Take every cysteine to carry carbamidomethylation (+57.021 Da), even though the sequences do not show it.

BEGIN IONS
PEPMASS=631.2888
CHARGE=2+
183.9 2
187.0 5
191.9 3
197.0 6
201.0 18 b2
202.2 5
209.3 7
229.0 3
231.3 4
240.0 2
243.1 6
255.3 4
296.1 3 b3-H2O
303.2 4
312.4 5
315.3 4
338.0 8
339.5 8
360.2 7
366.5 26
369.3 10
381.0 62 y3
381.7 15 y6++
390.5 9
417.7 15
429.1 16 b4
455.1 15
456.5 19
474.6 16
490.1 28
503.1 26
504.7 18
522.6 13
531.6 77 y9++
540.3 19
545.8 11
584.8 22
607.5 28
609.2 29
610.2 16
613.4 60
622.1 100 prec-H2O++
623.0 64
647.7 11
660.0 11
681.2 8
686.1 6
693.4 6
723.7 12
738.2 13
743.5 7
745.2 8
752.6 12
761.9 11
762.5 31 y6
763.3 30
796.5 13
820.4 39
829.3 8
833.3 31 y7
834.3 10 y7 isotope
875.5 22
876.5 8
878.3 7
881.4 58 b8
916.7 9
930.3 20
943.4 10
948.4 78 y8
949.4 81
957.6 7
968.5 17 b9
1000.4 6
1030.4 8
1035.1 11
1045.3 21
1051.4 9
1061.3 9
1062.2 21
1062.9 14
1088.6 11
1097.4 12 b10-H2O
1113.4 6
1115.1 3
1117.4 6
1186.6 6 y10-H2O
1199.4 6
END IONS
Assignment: GE(me)IDAHEDSFK
How sure: strong, 90%
Elemental formula: C54H80N14O21
Precursor mass error: +0.6 ppm
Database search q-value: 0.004
Protein's organism: Homo sapiens
Order not shown by the fragments: G1-E2, H6-D8, F10-K11

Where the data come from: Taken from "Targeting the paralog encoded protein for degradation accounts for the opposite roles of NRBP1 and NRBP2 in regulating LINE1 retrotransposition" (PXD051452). This one is from Homo sapiens. Sample conditions: strain: MCF-7; material: cells; extract: immunoprecipitate, in-gel trypsin digest. The peptides come from proteins digested with trypsin. The fragment scans are low resolution (about ±0.5 m/z).